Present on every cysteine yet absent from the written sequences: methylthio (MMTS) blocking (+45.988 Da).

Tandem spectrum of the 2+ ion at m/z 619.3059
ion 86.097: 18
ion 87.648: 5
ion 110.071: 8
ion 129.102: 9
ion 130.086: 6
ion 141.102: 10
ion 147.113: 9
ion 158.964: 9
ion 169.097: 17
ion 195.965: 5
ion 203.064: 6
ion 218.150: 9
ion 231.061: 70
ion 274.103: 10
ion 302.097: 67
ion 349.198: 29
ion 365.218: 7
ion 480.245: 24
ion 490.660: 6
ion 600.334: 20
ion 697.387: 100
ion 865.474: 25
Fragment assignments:
147.11 y1
218.15 y2
600.33 y6
697.39 y7
349.20 y7²⁺
865.47 y9
231.06 b2
302.10 b3
129.10 y1-H2O
130.09 y1-NH3
203.06 a2
274.10 a3
141.10 int. AP-CO
169.10 int. AP
365.22 int. APPV
480.25 int. PPVAD
Top hit: DDAAPAPPVADAK
Match probability: 99%
Modifications: none
Precursor error: -1.1 ppm
Explained intensity: 89%
Bond coverage: 7 of 12
From protein: A-kinase anchor protein 1, mitochondrial (AKAP1, Q92667)
Location: 282-294
Taxon: Homo sapiens
Observed mass: 1236.597 Da
Order not fixed by the main ion series: P5-A6, P8-D11

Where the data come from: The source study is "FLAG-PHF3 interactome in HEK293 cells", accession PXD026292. Species sampled: Homo sapiens. Conditions of this sample: strain: HEK293T; material: cells (anti-FLAG immunoprecipitate); treatment: empty vector control; time: 48 h after transfection; extract: glycine eluate, trypsin digest. Digestion enzyme: trypsin. Tandem mass spectra were obtained on Q Exactive by means of HCD fragmentation.